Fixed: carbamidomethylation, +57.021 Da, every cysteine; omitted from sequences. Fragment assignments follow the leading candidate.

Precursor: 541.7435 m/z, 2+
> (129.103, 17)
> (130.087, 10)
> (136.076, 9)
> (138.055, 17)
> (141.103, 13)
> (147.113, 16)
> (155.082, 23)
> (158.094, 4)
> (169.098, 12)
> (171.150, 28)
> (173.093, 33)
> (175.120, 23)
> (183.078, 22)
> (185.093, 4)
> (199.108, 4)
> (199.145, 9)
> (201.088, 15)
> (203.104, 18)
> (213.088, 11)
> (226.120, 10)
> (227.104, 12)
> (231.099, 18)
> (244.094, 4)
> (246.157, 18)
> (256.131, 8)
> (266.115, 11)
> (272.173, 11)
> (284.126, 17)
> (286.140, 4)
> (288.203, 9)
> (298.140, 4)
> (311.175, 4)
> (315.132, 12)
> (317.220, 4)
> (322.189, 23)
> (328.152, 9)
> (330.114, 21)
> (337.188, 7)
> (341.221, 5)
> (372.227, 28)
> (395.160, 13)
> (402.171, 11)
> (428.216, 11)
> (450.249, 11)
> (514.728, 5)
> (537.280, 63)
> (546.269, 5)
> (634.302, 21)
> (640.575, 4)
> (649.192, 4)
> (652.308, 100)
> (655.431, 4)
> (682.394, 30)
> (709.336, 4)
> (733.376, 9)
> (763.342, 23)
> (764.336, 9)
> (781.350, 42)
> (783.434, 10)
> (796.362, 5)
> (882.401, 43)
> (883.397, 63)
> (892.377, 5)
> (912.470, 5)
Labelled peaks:
y5 652.308
y4 537.280
y7 882.401
y6 781.350
a2 173.093
y1 175.120
y2 322.189
y6-H2O 763.342
b2-H2O 183.078
y5-H2O 634.302
int(TE-CO) 203.104
int(TE) 231.099
b3-H2O 284.126
b2 201.088
int(TE-H2O) 213.088
y3 450.249
y1-NH3 158.094
Sequence: EATEDSQFR, 0.99
Mods: none
Calculated monoisotopic mass: 1081.4676 Da
Explained intensity: 48%
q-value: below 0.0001
From protein: Vacuolar-sorting protein BRO1 (BRO1, F4HXZ1)
Residues: 473-481
Protein's organism: Arabidopsis thaliana
Neutral mass: 1081.472 Da
Order taken from the database: E1-A2

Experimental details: The sample was taken from Arabidopsis thaliana. The sample: strain: Col-0; genotype: wild type; material: seedlings (cotyledons); treatment: lincomycin; time: 6 days after sowing; extract: soluble protein fraction. Protease for the digest: trypsin. Measurements were performed with Q Exactive as the instrument.